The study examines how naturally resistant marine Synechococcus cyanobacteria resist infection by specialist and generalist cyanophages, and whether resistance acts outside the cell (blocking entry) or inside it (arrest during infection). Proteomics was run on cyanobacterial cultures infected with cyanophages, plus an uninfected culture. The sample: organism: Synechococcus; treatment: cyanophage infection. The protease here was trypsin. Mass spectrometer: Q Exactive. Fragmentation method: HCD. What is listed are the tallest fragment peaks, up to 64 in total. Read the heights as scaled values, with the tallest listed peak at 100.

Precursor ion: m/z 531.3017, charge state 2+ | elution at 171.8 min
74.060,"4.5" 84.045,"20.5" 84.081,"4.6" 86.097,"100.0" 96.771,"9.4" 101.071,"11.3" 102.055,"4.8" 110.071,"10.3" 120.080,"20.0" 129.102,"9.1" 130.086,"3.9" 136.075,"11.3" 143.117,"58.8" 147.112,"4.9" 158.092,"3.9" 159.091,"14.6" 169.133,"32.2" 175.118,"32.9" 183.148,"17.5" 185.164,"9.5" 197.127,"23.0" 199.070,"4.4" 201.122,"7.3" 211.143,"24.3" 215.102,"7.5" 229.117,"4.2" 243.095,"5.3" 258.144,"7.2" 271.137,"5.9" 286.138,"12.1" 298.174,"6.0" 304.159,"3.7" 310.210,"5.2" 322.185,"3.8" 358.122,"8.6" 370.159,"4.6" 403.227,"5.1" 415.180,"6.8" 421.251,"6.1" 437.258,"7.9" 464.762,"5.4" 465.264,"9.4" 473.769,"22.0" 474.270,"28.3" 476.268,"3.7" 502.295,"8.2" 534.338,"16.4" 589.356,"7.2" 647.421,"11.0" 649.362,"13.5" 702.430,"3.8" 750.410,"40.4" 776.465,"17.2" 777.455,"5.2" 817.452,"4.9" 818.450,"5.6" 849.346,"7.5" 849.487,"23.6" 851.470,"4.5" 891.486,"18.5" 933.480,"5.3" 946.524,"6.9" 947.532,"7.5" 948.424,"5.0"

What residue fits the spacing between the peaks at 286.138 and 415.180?
It works out to 129.042, which fits glutamate (E) (residue mass 129.043).

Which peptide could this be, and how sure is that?
#1 [Carbamidomethyl]-LDEIIVFR 0.85

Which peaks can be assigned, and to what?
{"y1 +R": 175.118, "y2 +F": 322.185, "y3 +V": 421.251, "y4 +I": 534.338, "y5 +I": 647.421, "y6 +E": 776.465, "y7 +D": 891.486, "b2 +[Carbamidomethyl]-LD": 286.138, "b3 +E": 415.180, "y1-NH3": 158.092, "a1": 143.117, "a2": 258.144, "imm(E-H2O)": 84.045, "imm(L/I)": 86.097, "imm(E)": 102.055, "imm(F)": 120.080}

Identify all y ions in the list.
y1, y2, y3, y4, y5, y6 and y7.

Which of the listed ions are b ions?
b2 and b3.

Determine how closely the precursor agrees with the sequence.
The error is -2.7 ppm, given a calculated m/z of 531.3031.